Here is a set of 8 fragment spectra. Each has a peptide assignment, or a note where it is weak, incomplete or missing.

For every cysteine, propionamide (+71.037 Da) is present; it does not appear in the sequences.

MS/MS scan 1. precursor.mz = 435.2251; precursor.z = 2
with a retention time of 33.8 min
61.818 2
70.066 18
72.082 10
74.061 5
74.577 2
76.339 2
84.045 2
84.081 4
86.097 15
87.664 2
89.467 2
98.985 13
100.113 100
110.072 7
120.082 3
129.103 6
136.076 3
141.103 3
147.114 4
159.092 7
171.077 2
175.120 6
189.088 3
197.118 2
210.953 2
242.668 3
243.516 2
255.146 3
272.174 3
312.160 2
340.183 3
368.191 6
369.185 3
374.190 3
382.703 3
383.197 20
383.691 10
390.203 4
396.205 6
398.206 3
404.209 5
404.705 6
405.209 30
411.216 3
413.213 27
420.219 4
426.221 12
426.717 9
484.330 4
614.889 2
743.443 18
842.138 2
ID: not identified
Precursor neutral mass: 868.436 Da

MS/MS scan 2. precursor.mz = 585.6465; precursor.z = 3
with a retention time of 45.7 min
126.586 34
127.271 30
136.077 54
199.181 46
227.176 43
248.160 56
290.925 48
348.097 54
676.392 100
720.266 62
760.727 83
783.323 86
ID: no peptide assigned
Precursor neutral mass: 1753.918 Da

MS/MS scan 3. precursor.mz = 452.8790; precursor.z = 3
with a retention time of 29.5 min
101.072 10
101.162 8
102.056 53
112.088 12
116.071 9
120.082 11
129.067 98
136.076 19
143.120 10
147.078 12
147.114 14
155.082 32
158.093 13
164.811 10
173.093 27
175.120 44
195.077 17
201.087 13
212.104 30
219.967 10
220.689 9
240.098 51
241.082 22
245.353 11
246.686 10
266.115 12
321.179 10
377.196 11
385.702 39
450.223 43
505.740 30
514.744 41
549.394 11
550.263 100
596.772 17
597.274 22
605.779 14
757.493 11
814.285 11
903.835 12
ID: EQAEEERYFR
Match confidence: 98%
Chemical formula: C58H85N17O21
Intensity explained: 59%
Precursor neutral mass: 1355.615 Da
Peak identities:
  101.07 Q immonium
  102.06 a1
  112.09 R-NH3 immonium
  120.08 F immonium
  136.08 Y immonium
  158.09 y1-NH3
  173.09 internal AE-CO
  175.12 y1
  201.09 internal AE
  240.10 b2-H2O
  241.08 b2-NH3
  321.18 y4++
  385.70 y5++
  450.22 y6++
  505.74 y7-H2O++
  514.74 y7++
  550.26 y8++
  605.78 y9-NH3++

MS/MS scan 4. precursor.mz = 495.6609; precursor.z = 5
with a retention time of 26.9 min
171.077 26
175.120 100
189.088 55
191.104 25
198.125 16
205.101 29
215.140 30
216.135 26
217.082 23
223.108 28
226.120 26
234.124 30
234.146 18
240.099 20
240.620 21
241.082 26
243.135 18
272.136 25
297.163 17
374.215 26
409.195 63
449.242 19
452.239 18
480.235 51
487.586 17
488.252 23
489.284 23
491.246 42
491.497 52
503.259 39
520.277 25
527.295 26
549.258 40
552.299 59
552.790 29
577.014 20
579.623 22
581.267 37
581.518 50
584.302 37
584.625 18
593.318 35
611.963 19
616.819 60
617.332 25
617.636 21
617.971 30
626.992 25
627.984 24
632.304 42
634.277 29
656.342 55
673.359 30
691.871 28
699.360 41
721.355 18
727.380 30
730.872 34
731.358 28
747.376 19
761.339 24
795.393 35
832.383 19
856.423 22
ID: unidentified
Precursor neutral mass: 2473.268 Da

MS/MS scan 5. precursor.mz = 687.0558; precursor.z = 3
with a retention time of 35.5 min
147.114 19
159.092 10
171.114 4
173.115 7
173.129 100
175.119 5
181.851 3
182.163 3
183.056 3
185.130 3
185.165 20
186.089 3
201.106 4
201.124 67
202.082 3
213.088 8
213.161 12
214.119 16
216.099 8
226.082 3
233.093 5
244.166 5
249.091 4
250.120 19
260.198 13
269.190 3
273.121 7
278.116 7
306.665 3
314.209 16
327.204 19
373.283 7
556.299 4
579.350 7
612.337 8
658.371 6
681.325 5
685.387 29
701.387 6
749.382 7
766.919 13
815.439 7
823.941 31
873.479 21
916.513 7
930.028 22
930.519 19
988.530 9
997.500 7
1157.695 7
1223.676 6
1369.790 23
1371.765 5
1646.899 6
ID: TVLSGAKDAVTTGVTGAVNVAK
Match confidence: 35%
Precursor neutral mass: 2058.146 Da
Peak identities:
  147.11 y1
  173.13 a2
  201.12 b2
  216.10 internal SGA
  314.21 b3
  701.39 b15++
  873.48 y19++
  930.03 y20++

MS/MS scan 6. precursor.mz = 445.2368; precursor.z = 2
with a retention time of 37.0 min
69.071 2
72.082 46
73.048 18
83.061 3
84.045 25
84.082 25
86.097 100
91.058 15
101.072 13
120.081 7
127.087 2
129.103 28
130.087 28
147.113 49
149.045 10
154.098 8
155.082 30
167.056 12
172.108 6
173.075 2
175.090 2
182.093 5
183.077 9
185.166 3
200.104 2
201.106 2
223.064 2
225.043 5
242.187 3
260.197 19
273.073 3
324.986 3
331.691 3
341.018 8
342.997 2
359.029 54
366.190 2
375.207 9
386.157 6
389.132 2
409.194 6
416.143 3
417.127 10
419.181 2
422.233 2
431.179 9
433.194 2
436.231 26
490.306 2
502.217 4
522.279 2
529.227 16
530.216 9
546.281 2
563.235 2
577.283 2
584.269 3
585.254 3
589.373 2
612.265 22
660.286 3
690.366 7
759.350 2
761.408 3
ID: none found
Precursor neutral mass: 888.459 Da

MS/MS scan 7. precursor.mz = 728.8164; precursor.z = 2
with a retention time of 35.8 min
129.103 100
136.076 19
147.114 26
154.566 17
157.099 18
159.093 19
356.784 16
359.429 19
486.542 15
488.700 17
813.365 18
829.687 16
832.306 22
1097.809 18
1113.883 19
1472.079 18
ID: KFCSHSSEDMSK
Match confidence: 60%
Precursor neutral mass: 1455.618 Da
Peak identities:
  129.10 y1-H2O
  147.11 y1

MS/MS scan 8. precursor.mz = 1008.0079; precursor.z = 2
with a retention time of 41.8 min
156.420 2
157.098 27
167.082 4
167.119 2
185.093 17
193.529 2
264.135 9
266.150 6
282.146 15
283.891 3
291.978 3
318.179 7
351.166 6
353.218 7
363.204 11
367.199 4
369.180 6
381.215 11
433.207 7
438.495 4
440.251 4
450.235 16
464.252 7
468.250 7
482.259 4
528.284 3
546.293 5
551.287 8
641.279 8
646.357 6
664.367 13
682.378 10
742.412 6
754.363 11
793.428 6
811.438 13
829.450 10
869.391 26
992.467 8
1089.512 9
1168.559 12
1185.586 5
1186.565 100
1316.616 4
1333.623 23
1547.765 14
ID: none found
Precursor neutral mass: 2014.001 Da

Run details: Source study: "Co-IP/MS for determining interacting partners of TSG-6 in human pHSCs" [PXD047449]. Species sampled: Homo sapiens. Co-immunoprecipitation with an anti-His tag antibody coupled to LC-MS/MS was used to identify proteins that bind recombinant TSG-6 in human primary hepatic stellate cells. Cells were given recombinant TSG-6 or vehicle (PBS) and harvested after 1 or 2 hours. The protease used was trypsin. Fragmentation was carried out by HCD, with Orbitrap Fusion as the instrument.